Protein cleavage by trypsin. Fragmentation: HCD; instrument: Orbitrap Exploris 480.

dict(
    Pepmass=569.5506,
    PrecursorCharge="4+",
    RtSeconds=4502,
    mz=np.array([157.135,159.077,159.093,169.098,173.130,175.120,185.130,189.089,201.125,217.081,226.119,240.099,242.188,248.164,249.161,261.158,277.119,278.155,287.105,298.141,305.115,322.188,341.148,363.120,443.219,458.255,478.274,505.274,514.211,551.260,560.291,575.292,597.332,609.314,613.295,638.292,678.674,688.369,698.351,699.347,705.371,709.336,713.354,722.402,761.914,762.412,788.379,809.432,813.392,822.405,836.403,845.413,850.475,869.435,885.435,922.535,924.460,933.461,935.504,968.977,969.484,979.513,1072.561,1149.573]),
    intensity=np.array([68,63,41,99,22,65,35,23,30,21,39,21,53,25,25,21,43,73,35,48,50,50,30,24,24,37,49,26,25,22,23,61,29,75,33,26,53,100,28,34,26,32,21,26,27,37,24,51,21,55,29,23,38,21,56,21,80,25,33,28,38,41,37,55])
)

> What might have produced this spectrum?
LKPAETDKKDPQDSIMSLMK
Conf.: high
Close rivals: none

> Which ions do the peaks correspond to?
242.188 (b2); 261.158 (b5-18^2); 278.155 (y2); 298.141 (internal PAE); 341.148 (internal DPQ); 478.274 (y4); 575.292 (y10^2); 609.314 (y5); 678.674 (y18^3); 705.371 (y6-17); 722.402 (y6); 809.432 (y7); 924.460 (y8); 933.461 (y16^2); 968.977 (y17^2); 969.484 (y17^2 isotope); 1149.573 (y10)

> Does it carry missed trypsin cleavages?
Number missed: 2, directly after K8 and K9.

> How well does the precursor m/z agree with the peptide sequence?
The m/z calculates to 569.5473, so the error is +5.9 ppm.

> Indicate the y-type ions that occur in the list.
y2, y4, y5, y6, y7, y8, y10, y16, y17 and y18.

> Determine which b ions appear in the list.
b2.